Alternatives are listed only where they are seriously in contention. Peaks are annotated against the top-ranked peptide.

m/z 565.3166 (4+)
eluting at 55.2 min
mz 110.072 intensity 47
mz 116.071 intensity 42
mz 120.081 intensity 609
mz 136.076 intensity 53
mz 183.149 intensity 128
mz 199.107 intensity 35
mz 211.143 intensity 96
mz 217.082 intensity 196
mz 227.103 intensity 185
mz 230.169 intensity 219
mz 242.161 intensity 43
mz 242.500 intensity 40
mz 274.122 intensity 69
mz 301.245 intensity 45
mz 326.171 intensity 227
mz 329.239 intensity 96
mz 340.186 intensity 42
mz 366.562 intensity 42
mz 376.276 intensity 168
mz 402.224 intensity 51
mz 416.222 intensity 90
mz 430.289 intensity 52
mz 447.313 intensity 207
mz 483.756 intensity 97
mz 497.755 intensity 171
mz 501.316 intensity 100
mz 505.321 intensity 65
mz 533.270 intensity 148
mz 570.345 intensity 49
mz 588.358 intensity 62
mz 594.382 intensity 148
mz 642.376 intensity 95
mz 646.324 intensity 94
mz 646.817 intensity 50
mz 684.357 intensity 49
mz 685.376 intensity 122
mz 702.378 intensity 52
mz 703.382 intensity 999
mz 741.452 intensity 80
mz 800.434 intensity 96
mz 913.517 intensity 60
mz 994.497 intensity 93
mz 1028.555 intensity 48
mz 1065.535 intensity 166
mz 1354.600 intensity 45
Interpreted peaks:
mz,ion
376.276,y1
447.313,y2
594.382,y3
741.452,y4
416.222,b4(2+)
994.497,b5
497.755,b5(2+)
1065.535,b6
533.270,b6(2+)
646.324,b8(2+)
430.289,y2-NH3
588.358,y8-H2O(2+)
340.186,int(PEL)
110.072,H immonium
120.081,F immonium
136.076,Y immonium
230.169,cleaved tag
Match: (+229.16)-H(+57.02)PYFYAPELLFFAK(+229.16)
Match probability: 0.70
Next best: something unlisted (0.30)
Observed mass: 2257.237 Da

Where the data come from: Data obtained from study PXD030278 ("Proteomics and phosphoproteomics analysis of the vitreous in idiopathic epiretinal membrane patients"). The analysed material came from Homo sapiens. The study characterizes the vitreous proteome and phosphoproteome of patients with idiopathic epiretinal membrane, compared with patients with idiopathic macular hole as controls, to find fibrosis-related biomarkers and therapeutic targets. Samples were TMT-labelled and pooled, with parallel reaction monitoring used for verification. Sample conditions: material: vitreous humor. The proteins had been digested by trypsin. Spectra were acquired by HCD fragmentation; the instrument was Orbitrap Exploris 480.